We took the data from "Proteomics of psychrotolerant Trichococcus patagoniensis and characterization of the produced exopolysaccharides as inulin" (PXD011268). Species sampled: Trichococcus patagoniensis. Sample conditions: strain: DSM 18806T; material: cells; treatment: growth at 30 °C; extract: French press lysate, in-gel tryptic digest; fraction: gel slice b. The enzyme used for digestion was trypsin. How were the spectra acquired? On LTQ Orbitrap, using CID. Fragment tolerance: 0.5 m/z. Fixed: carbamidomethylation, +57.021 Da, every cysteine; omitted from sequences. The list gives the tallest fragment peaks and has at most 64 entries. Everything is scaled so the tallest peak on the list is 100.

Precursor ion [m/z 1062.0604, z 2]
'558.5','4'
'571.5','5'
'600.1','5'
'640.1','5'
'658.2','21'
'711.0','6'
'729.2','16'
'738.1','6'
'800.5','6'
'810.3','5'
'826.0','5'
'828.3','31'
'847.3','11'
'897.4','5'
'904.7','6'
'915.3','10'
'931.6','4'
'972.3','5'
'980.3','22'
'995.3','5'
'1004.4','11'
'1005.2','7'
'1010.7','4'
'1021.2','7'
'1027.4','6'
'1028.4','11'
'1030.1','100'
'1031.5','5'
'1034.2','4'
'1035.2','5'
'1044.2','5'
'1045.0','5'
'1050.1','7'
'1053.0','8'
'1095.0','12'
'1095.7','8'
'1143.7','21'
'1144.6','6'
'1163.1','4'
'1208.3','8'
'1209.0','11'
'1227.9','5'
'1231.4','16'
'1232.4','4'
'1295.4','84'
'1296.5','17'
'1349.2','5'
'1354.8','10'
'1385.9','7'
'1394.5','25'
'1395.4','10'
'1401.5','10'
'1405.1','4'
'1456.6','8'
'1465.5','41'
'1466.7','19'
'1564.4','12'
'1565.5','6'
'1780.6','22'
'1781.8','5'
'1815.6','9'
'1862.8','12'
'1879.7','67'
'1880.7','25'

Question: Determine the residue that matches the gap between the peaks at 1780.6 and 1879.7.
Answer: The difference is 99.1, which corresponds to valine (V), residue mass 99.1.

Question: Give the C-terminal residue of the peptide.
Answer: Lysine, K.

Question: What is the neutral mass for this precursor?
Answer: With 1.00728 as the proton mass, (m/z − 1.00728) × 2 = 2122.106 Da.

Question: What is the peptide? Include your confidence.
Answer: DLSDKVAVSLDEIM(ox)TFVPK
How sure: confident

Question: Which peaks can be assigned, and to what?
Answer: 1295.4 [y11], 1879.7 [b17], 1465.5 [y13], 828.3 [b8], 1880.7 [b17 iso1], 1394.5 [y12], 980.3 [y8], 1780.6 [b16], 658.2 [b6], 1466.7 [y13 iso1], 1296.5 [y11 iso1], 729.2 [b7], 1862.8 [b17-17], 1564.4 [y14], 1028.4 [b10], 1004.4 [y18(2+)], 847.3 [y15(2+)], 1395.4 [y12 iso1], 915.3 [b9], 1053.0 [precursor-18(2+)], 1208.3 [y10], 711.0 [b7-18], 738.1 [y6], 1565.5 [y14 iso1], 640.1 [b6-18], 897.4 [b9-18], 810.3 [b8-18], 1781.8 [b16 iso1]